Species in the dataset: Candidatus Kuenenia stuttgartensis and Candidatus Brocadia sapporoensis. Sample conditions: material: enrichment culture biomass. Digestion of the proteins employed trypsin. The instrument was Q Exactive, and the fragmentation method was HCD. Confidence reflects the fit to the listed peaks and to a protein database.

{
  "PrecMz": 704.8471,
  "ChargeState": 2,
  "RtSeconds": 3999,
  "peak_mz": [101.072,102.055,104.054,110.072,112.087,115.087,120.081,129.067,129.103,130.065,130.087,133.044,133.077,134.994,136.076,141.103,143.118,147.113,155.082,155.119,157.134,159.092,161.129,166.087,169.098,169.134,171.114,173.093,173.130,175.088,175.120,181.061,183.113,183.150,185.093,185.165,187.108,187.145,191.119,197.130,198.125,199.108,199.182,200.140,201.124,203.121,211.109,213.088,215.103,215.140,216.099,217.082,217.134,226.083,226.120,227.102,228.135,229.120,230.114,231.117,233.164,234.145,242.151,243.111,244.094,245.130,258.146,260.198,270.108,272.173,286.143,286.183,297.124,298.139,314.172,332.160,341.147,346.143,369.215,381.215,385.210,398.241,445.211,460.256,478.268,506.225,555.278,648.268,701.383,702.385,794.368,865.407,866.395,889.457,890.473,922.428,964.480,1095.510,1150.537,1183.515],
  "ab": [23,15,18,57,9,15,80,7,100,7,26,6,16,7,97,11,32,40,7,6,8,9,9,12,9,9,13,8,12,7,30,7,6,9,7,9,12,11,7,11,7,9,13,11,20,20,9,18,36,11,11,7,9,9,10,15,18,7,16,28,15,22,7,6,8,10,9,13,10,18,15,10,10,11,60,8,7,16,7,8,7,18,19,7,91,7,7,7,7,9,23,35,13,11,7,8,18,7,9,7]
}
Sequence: VDVMVAGGSDPFSK (0.99)
Modified residues: none
Calculated mass: 1407.6704 Da
Intensity explained: 39%
Bond coverage: 9 of 13
Protein: 3-oxoacyl-[acyl-carrier-protein] synthase 2 (fabF, Q1Q2X4)
Location: 182-195
Measured neutral mass: 1407.680 Da
Peaks accounted for:
m/z 129.103: y1-H2O
m/z 478.268: y4
m/z 120.081: immonium F
m/z 314.172: b3
m/z 147.113: y1
m/z 215.103: b2
m/z 865.407: y9
m/z 130.087: y1-NH3
m/z 794.368: y8
m/z 234.145: y2
m/z 445.211: b4
m/z 228.135: int(VAG)
m/z 964.480: y10
m/z 104.054: immonium M
m/z 346.143: int(DVM)
m/z 187.108: a2
m/z 332.160: int(PFS)
m/z 381.215: y3
m/z 460.256: y4-H2O
m/z 1095.510: y11